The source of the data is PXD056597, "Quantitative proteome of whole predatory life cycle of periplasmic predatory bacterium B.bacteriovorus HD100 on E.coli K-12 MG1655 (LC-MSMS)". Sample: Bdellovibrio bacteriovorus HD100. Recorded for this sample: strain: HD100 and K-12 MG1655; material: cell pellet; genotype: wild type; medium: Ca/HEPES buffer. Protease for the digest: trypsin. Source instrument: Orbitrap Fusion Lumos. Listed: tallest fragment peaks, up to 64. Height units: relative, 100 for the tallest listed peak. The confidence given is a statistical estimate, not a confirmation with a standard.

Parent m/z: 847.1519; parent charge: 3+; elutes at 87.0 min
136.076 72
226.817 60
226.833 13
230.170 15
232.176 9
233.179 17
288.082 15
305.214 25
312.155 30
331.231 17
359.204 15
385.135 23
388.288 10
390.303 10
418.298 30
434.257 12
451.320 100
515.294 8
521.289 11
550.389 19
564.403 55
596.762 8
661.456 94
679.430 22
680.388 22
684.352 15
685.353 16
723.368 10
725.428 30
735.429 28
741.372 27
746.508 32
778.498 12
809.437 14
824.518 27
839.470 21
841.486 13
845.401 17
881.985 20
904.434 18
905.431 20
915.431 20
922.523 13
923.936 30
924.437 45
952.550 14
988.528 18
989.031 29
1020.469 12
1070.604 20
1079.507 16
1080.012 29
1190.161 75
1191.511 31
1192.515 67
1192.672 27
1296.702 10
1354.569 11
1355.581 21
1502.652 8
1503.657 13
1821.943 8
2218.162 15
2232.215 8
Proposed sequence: [+304.2071]-LFDEIK[+304.2071]DYEVDLK[+304.2071] (secure)
Molecular formula: C99[13C]21H190N18[15N]6O34
Calculated mass: 2538.4403 Da
Error: -2.5 ppm
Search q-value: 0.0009
From protein: Putative manganese transport system permease protein (Bd3152, Q6MIK3)
Location: 61-73
Taxon: Bdellovibrio bacteriovorus
Order not shown by the fragments: F2-D3, K6-D7, Y8-E9
Peaks accounted for: [(136.076, "imm(Y)"), (305.214, "cleaved tag"), (390.303, "a1"), (418.298, "b1"), (451.320, "y1"), (564.403, "y2"), (679.430, "y3"), (680.388, "b3"), (735.429, "b7++"), (778.498, "y4"), (809.437, "b4"), (922.523, "b5"), (988.528, "b11++"), (989.031, "b11++ M+1"), (1070.604, "y6")]